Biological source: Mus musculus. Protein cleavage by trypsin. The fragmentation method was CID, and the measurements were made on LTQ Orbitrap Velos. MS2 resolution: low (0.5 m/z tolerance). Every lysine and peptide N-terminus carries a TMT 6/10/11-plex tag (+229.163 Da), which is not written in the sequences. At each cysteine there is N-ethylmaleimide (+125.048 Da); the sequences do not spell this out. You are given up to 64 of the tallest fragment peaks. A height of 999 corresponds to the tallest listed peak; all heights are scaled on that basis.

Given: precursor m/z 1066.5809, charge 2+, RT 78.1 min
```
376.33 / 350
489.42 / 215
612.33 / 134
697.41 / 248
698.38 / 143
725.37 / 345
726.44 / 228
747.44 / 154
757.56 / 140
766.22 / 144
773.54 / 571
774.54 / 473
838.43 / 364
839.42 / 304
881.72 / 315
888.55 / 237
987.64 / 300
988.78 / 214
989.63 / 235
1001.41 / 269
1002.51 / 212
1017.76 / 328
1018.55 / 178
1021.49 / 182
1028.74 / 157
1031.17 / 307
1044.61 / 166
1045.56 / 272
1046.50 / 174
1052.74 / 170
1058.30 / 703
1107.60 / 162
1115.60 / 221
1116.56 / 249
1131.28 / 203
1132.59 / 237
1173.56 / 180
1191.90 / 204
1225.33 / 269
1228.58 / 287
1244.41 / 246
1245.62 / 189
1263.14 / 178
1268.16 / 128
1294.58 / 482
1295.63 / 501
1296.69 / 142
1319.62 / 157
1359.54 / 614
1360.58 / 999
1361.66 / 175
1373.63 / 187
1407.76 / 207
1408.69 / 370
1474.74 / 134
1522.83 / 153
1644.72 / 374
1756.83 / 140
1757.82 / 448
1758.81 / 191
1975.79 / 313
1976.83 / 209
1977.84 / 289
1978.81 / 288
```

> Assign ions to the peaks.
- y1, 376.33
- y2, 489.42
- y5, 773.54
- y6, 888.55
- y7, 1017.76
- y9, 1294.58
- y10, 1407.76
- b3, 612.33
- b4, 725.37
- b5, 838.43
- b6, 1001.41
- b7, 1115.60
- b8, 1244.41
- b9, 1359.54
- b13, 1756.83
- a4, 697.41
- b6 isotope, 1002.51

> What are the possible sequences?
- GPCIIYNEDNGIIK, 0.99

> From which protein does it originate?
Large ribosomal subunit protein uL4 (Rpl4, Q9D8E6), residues 206 to 219.

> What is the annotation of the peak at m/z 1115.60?
m/z 1115.60 is due to b7, that is, the first 7 residues (GPCIIYN), charge 1+.

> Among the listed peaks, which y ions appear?
y1, y2, y5, y6, y7, y9 and y10.